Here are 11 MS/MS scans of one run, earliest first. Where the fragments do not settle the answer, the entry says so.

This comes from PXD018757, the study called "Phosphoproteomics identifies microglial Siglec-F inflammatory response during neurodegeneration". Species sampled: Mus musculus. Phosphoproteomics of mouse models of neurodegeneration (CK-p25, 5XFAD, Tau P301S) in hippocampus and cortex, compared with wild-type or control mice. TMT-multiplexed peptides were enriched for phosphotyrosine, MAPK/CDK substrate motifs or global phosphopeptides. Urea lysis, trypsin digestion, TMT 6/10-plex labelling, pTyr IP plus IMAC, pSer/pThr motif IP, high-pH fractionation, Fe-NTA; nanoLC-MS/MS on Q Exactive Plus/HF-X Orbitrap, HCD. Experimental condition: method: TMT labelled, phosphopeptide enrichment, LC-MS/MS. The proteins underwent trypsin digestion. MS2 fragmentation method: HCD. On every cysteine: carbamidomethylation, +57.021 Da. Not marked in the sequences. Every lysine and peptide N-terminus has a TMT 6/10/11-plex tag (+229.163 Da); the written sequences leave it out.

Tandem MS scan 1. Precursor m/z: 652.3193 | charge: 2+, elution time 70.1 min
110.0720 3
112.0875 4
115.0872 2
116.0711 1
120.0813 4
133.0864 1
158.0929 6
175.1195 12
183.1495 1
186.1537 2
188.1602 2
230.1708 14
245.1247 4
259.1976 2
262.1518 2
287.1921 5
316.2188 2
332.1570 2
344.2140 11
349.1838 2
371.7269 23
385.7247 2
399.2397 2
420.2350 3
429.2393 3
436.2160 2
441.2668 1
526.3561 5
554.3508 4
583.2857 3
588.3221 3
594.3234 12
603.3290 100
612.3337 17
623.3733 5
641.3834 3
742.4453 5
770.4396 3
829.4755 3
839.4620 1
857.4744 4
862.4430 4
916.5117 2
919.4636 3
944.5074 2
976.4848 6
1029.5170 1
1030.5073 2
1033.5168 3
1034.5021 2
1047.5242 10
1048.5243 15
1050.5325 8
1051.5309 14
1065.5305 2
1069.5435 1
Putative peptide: GGPIS(+79.97)FSSSR, probability 0.99
Elemental formula: C50[13C]4H88N14[15N]O20P | Protein's organism: Mus musculus
Matched peaks: precursor-H3PO4(2+) 603.33 | cleaved tag 230.17 | y1 175.12 | b2 344.21 | y1-NH3 158.09 | a4 526.36 | b1 287.19 | b5-H3PO4 623.37 | R-NH3 immonium 112.09 | b4 554.35 | y2-NH3 245.12 | F immonium 120.08 | y8-H3PO4 862.44 | b7-H3PO4 857.47 | y9-H3PO4 919.46 | y5 583.29 | b6-H3PO4 770.44 | a1 259.20 | a2 316.22 | b8-H3PO4 944.51 | y4 436.22 | y2 262.15 | y3 349.18 | y3-NH3 332.16 | b3 441.27

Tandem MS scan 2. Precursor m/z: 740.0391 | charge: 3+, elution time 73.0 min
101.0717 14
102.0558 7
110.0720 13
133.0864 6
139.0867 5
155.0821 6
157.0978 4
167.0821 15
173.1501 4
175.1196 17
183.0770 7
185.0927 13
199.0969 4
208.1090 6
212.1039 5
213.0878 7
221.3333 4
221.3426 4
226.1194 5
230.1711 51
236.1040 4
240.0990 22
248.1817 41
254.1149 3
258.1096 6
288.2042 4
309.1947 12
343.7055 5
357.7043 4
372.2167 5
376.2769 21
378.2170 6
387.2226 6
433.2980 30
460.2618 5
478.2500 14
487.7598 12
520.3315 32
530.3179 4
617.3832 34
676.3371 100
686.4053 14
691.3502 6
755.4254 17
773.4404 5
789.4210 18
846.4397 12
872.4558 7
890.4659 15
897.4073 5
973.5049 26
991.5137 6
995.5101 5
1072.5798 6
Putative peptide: TETDITTVEQSS(+79.97)PSGK, probability 0.98
Elemental formula: C84[13C]8H155N20[15N]2O38P | Protein's organism: Mus musculus
Matched peaks: b4 676.34 | cleaved tag 230.17 | y4 617.38 | y3 520.33 | y2 433.30 | b7-H2O 973.50 | int. EQ-H2O 240.10 | y1 376.28 | b5 789.42 | b6 890.47 | int. PS-H2O 167.08 | Q immonium 101.07 | y5-H3PO4 686.41 | int. PS 185.09 | y4(2+) 309.19 | E immonium 102.06 | b6-H2O 872.46 | b7 991.51 | b8-H2O 1072.58 | int. EQ 258.11 | y6-H3PO4(2+) 387.22 | y6-H3PO4 773.44 | b2 460.26 | y5-H3PO4(2+) 343.71 | int. PS-CO 157.10

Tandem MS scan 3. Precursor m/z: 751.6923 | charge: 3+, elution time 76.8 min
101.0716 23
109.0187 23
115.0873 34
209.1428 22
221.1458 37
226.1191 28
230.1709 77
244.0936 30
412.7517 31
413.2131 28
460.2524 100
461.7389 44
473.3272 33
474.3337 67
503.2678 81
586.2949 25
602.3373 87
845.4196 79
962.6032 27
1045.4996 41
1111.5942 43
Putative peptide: SEGVQDAEPQSLVGS(+79.97)PSTR, probability 0.90
Elemental formula: C87[13C]4H151N25[15N]O38P | Protein's organism: Mus musculus
Matched peaks: y4 460.25 | b4 602.34 | b3 503.27 | b6 845.42 | cleaved tag 230.17 | b8 1045.50 | int. QD 244.09 | int. PQ 226.12 | y6-H3PO4 586.29 | Q immonium 101.07

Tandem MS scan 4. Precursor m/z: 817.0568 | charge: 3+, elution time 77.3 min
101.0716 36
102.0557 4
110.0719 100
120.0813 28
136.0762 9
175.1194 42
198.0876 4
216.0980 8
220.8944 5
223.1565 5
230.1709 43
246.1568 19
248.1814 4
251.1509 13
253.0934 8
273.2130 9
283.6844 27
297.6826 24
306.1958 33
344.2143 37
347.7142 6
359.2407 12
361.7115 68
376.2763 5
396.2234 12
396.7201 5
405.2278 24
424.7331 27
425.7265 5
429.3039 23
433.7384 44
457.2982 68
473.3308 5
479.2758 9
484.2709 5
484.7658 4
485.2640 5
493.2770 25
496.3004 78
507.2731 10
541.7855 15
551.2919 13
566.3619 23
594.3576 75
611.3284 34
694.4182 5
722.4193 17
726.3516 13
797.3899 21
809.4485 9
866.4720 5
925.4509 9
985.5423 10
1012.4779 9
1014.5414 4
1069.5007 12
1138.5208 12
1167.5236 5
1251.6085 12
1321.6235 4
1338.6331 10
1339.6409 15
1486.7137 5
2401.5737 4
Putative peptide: NLHQSGFSLS(+79.97)GSQADDHIAR, probability 0.55 / NLHQSGFS(+79.97)LSGSQADDHIAR, probability 0.40
Protein's organism: Mus musculus
Matched peaks (best match): H immonium 110.07 | y4 496.30 | b3 594.36 | b4(2+) 361.71 | b2 457.30 | b6(2+) 433.74 | cleaved tag 230.17 | y1 175.12 | b1 344.21 | Q immonium 101.07 | y5 611.33 | F immonium 120.08 | b6-H2O(2+) 424.73 | b3(2+) 297.68 | b5(2+) 405.23 | a3 566.36 | a2 429.30 | y7 797.39 | y2 246.16 | b4 722.42 | y13-H3PO4 M+1 1339.64 | b8-H2O(2+) 541.79 | y6 726.35 | int. LH 251.15 | b5-H2O(2+) 396.22 | y3 359.24 | y11-H3PO4 1138.52 | y12-H3PO4 1251.61 | y10 1069.50 | y13-H3PO4 1338.63 | b7(2+) 507.27 | b5 809.45 | y4-NH3 479.28 | y9 1012.48 | y8 925.45 | int. DH 253.09 | int. QS 216.10 | b6 866.47 | int. LH-CO 223.16 | a4 694.42 | int. QS-H2O 198.09

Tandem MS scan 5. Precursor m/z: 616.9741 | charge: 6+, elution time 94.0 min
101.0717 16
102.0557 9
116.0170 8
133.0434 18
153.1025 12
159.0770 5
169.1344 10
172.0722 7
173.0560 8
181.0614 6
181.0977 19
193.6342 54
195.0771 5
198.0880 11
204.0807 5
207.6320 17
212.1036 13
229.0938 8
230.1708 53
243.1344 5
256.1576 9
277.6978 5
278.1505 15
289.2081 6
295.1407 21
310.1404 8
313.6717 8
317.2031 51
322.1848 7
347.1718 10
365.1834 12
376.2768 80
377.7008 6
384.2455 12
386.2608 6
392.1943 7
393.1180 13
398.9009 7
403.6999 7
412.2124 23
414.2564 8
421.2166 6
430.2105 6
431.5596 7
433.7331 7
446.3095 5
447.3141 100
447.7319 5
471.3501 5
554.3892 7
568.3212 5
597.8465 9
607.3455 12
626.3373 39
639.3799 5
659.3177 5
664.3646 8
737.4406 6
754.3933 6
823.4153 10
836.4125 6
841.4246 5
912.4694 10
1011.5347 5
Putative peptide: SPPDQSAVPNT(+79.97)PPST(+79.97)PVKLEEAGDGCAK, probability 0.55 / SPPDQSAVPNT(+79.97)PPS(+79.97)TPVKLEEAGDGCAK, probability 0.20 / SPPDQSAVPNTPPS(+79.97)T(+79.97)PVKLEEAGDGCAK, probability 0.15
Matched peaks (best match): y2 447.31 | y1 376.28 | cleaved tag 230.17 | b1 317.20 | b4 626.34 | C(cam) immonium 133.04 | Q immonium 101.07 | int. PNT(+79.97) 393.12 | y3 607.35 | b6-H2O 823.42 | b7 912.47 | E immonium 102.06 | int. PPD 310.14 | y4 664.36 | b2 414.26 | int. PVK 554.39 | a1 289.21 | y6 836.41 | a2 386.26 | b5 754.39 | b6 841.42 | b8 1011.53

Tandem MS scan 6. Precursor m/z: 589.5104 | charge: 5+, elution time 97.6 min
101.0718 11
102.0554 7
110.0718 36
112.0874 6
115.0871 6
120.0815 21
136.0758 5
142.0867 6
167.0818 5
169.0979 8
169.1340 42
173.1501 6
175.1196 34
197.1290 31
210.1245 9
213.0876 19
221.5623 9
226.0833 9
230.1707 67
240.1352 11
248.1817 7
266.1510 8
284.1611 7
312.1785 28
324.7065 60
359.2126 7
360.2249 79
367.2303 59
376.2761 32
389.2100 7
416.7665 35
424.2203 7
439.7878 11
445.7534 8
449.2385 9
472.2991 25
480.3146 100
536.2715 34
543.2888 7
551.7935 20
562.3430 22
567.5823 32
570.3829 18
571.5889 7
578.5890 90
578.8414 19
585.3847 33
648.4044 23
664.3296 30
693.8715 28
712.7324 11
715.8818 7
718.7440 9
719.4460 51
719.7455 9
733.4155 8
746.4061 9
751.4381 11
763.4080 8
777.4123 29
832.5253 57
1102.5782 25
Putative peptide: HIPAALPVS(+79.97)GTLSSSNPDLLQSHHR, probability 0.35 / HIPAALPVSGTLS(+79.97)SSNPDLLQSHHR, probability 0.20 / HIPAALPVSGTLSS(+79.97)SNPDLLQSHHR, probability 0.15 / HIPAALPVSGT(+79.97)LSSSNPDLLQSHHR, probability 0.15
Protein's organism: Mus musculus
Matched peaks (best match): b2 480.31 | b5(2+) 360.22 | cleaved tag 230.17 | b4(2+) 324.71 | b1 367.23 | b6 832.53 | b5 719.45 | int. PV-CO 169.13 | H immonium 110.07 | b6(2+) 416.77 | y4 536.27 | y1 175.12 | int. PV 197.13 | y5 664.33 | y6 777.41 | y2 312.18 | y9 1102.58 | b4 648.40 | y9(2+) 551.79 | int. PD 213.09 | Q immonium 101.07 | int. PAA 240.14 | y3 449.24 | y7(2+) 445.75 | int. PA 169.10 | y6(2+) 389.21 | R-NH3 immonium 112.09

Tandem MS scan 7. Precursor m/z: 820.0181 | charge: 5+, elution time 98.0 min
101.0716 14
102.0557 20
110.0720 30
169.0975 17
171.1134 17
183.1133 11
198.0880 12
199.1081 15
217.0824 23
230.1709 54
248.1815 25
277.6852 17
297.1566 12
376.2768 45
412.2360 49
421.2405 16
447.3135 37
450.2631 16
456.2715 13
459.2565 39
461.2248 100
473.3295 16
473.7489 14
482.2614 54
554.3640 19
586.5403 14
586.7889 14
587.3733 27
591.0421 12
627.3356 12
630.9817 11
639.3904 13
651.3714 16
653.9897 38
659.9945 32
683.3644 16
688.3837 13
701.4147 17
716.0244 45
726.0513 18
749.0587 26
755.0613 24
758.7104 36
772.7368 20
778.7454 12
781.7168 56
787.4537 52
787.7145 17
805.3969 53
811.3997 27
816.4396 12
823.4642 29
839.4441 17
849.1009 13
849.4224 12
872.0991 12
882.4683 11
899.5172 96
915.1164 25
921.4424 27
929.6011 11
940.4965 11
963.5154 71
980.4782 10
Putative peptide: RVS(+79.97)GPDPKPGSNCSPAQSALSEVSSVPTNGM(+15.99)AK, probability 0.90
Elemental formula: C160[13C]12H287N45[15N]3O60PS2 | Protein's organism: Mus musculus
Matched peaks: b6(2+) 461.22 | y7-CH4SO 899.52 | y7 963.52 | cleaved tag 230.17 | y7(2+) 482.26 | b6-H3PO4(2+) 412.24 | y1 376.28 | b16(3+) 716.02 | b8(3+) 459.26 | y2 447.31 | b17(3+) 758.71 | b14(3+) 659.99 | b6-H3PO4 823.46 | b6 921.44 | b19(3+) 811.40 | y4-CH4SO 587.37 | int. SE 217.08 | E immonium 102.06 | b3-H3PO4 554.36 | int. PT-CO 171.11 | b18(3+) 787.71 | b3-H3PO4(2+) 277.69 | int. PA 169.10 | y5-CH4SO 701.41 | y4 651.37 | y7-CH4SO(2+) 450.26 | int. PT 199.11 | Q immonium 101.07 | y7-NH3(2+) 473.75 | b8(2+) 688.38 | b8-H3PO4(2+) 639.39 | b20(3+) 849.10 | int. PAQ 297.16 | b14-H3PO4(2+) 940.50 | b13(3+) 630.98 | b14-H2O(2+) 980.48

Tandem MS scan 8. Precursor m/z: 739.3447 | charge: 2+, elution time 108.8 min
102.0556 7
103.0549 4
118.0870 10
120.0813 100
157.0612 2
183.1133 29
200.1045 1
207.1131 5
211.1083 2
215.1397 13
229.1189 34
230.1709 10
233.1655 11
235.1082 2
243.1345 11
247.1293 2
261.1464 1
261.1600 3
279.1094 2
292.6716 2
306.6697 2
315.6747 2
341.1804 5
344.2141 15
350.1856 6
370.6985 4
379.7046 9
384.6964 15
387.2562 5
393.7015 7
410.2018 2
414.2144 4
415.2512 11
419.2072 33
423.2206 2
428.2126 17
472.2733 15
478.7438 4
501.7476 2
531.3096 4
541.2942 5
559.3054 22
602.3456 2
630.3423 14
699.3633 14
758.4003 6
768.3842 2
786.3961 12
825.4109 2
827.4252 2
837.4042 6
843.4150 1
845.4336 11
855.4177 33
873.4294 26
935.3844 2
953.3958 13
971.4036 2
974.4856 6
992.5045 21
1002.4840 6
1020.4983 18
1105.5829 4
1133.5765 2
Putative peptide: NAGSAS(+79.97)SSFLEV, probability 0.95
Elemental formula: C57[13C]4H98N14[15N]O25P | Protein's organism: Mus musculus
Matched peaks: F immonium 120.08 | y2-H2O 229.12 | b8-H3PO4 873.43 | b4 559.31 | b9-H3PO4 1020.50 | b1 344.21 | b3 472.27 | b5 630.34 | b6-H3PO4 699.36 | int. LE-CO 215.14 | b8-H2O 953.40 | b7-H3PO4 786.40 | int. LE 243.13 | b2 415.25 | int. FL-CO 233.17 | y1 118.09 | cleaved tag 230.17 | E immonium 102.06 | int. SF-CO 207.11 | a2 387.26 | b4-H2O 541.29 | a4 531.31 | int. FL 261.16 | a5 602.35 | y2 247.13 | b10-H3PO4 1133.58 | int. SF 235.11 | b8 971.40

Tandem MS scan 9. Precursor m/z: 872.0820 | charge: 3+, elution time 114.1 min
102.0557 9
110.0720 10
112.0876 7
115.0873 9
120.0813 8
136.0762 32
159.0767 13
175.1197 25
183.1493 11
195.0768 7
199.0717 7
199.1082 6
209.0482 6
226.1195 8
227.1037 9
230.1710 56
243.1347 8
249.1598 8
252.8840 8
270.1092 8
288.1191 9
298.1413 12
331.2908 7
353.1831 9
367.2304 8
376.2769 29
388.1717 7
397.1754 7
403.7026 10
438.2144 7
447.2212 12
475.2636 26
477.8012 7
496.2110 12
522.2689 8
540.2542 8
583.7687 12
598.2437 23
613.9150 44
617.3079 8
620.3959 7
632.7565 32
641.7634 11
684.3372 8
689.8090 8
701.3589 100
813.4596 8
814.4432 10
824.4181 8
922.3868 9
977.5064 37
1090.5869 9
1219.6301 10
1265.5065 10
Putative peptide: HS(+79.97)SATESADSIEIYIPEAQTR, probability 0.45 / HSS(+79.97)ATESADSIEIYIPEAQTR, probability 0.40 / HSSAT(+79.97)ESADSIEIYIPEAQTR, probability 0.10
Protein's organism: Mus musculus
Matched peaks (best match): y6 701.36 | cleaved tag 230.17 | y8 977.51 | b10-H2O(2+) 632.76 | Y immonium 136.08 | y4 475.26 | y1 175.12 | b9(2+) 598.24 | int. SA 159.08 | int. PEA 298.14 | b7-H2O(2+) 496.21 | b10(2+) 641.76 | y10 1219.63 | y7 814.44 | H immonium 110.07 | int. PE 227.10 | int. ESA 288.12 | E immonium 102.06 | b6 922.39 | y9 1090.59 | b1 367.23 | b6-H3PO4 824.42 | y6-NH3 684.34 | int. IE 243.13 | int. ESA-H2O 270.11 | b5(2+) 397.18 | R-NH3 immonium 112.09 | b5-H2O(2+) 388.17 | int. PE-CO 199.11

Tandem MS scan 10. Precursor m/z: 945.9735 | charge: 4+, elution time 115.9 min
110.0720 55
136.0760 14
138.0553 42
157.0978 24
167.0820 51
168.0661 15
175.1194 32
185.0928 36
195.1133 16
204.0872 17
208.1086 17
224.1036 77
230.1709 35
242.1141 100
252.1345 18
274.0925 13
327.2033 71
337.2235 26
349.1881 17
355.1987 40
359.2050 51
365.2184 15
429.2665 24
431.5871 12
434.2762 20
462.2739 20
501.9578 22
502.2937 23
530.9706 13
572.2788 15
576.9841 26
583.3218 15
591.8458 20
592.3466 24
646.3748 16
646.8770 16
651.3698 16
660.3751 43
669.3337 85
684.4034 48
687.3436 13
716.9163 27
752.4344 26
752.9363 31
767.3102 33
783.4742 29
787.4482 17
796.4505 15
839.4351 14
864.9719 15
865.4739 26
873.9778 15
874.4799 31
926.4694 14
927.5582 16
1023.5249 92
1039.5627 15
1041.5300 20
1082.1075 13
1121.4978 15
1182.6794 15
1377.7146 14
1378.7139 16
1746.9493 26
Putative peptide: RLNNLSPASHLASSS(+79.97)PPPGLPSGLPSGLPSGS(+79.97)PSR, probability 0.55 / RLNNLSPASHLASS(+79.97)SPPPGLPSGLPSGLPSGS(+79.97)PSR, probability 0.15 / RLNNLSPASHLAS(+79.97)SSPPPGLPSGLPSGLPSGS(+79.97)PSR, probability 0.10
Matched peaks (best match): int. PSG 242.11 | y11-H3PO4 1023.52 | y7-H3PO4 669.33 | int. PSG-H2O 224.10 | H immonium 110.07 | y3 359.21 | b10(2+) 660.38 | int. GLPS 355.20 | cleaved tag 230.17 | y7 767.31 | y1 175.12 | b15-H3PO4(2+) M+1 874.48 | b12(2+) M+1 752.94 | b11(2+) 716.92 | b15-H3PO4 1746.95 | b12(2+) 752.43 | b9(2+) M+1 592.35 | b12(3+) M+1 502.29 | b12(3+) 501.96 | b9(2+) 591.85 | int. PPPGL 462.27 | int. PPG 252.13 | int. PPPG 349.19 | b10-H2O(2+) 651.37 | y15-H3PO4 M+1 1378.71 | b6 927.56 | y6-H3PO4 572.28 | b15-H3PO4(2+) 873.98 | y11 1121.50 | b9 1182.68 | int. PPGL 365.22 | y15-H3PO4 1377.71 | y10-H3PO4 926.47 | y9-H3PO4 839.44 | b13(3+) 530.97

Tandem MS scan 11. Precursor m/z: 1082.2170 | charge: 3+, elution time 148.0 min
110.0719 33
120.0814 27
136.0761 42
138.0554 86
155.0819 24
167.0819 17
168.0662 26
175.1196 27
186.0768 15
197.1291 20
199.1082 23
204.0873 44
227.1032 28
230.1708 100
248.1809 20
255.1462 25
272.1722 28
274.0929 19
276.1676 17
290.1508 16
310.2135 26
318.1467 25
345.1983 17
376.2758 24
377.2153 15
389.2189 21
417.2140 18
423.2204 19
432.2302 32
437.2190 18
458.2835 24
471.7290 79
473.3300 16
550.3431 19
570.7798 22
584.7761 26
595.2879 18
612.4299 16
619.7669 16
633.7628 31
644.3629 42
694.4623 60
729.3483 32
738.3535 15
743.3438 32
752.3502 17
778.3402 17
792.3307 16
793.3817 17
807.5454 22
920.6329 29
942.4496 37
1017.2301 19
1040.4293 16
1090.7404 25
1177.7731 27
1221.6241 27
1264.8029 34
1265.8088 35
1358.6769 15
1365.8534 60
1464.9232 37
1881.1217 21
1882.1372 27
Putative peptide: SDSRS(+79.97)ES(+79.97)PEPGYVVTSSGLLLPVLLPR, probability 0.50 / SDS(+79.97)RSES(+79.97)PEPGYVVTSSGLLLPVLLPR, probability 0.45
Protein's organism: Mus musculus
Matched peaks (best match): cleaved tag 230.17 | y13 1365.85 | y6 694.46 | Y immonium 136.08 | y14 1464.92 | y12 M+1 1265.81 | y12 1264.80 | b2 432.23 | b9-H3PO4(2+) 633.76 | y8 920.63 | y2 272.17 | y1 175.12 | y11 1177.77 | y18 M+1 1882.14 | int. LPV 310.21 | y10 1090.74 | int. PGY 318.15 | y2-NH3 255.15 | y7 807.55 | y18 1881.12 | b6-H3PO4(2+) 437.22 | int. PGYV 417.21 | b12-H3PO4(2+) 792.33 | b7-H3PO4 1040.43